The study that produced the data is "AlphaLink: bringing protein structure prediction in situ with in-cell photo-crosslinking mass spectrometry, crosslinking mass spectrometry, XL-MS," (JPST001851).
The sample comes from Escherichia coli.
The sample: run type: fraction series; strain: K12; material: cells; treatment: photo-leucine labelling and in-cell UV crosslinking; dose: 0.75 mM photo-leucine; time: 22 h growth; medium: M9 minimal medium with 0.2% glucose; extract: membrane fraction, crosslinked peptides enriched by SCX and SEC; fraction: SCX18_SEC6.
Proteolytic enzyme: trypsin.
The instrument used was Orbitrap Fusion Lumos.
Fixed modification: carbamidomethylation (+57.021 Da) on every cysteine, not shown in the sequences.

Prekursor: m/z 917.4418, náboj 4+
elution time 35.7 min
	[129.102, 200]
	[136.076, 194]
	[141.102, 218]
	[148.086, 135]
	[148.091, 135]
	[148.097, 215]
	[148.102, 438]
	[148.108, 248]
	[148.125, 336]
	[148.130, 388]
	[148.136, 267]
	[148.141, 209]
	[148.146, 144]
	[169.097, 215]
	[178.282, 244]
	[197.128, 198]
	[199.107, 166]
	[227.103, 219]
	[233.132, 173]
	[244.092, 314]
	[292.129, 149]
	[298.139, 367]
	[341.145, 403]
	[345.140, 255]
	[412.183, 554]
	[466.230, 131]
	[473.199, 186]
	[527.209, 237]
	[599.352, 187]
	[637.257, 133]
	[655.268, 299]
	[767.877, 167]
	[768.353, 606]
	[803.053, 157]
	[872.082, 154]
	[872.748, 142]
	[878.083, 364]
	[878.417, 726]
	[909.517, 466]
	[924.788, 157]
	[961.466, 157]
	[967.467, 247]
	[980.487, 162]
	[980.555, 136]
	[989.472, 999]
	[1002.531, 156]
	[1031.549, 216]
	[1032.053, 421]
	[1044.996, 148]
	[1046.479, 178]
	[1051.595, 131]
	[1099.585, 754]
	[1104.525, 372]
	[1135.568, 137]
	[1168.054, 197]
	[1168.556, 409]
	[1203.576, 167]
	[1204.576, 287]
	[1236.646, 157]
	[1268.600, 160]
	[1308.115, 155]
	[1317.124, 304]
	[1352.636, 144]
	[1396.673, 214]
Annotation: [(1002.53, "y9"), (1099.59, "y10 +P"), (1236.65, "y11 +H"), (1396.67, "y12 +C"), (466.23, "y12 3+"), (989.47, "y17 2+"), (1168.05, "y21 2+"), (1203.58, "y22 2+ +A"), (878.08, "y24 3+ +PE"), (341.15, "b4"), (412.18, "b5 +A"), (527.21, "b6 +D"), (655.27, "b7 +Q"), (768.35, "b8 +L"), (1045.00, "y18-NH3 2+"), (1308.12, "y24-NH3 2+"), (637.26, "b7-H2O"), (244.09, "int. GAD"), (298.14, "int. APE"), (345.14, "int. TGAD"), (878.42, "y24 3+ 13C"), (1168.56, "y21 2+ 13C")]
ID: (pyro)-QATGADQLVPAPEAGATQPAEFHCHPSNTINALNR
Probability correct: 0.90
Precursor mass error: +2.7 ppm
Matched intensity: 46%
Bond coverage: 13 of 34
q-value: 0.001
Protein: Low-affinity inorganic phosphate transporter PitA (pitA, P0AFJ9)
Position in protein: 283-317
Order not fixed by the main ion series: Q1-G4, V9-A11, P12-E13, G15-Q18, P19-H23, S27-R35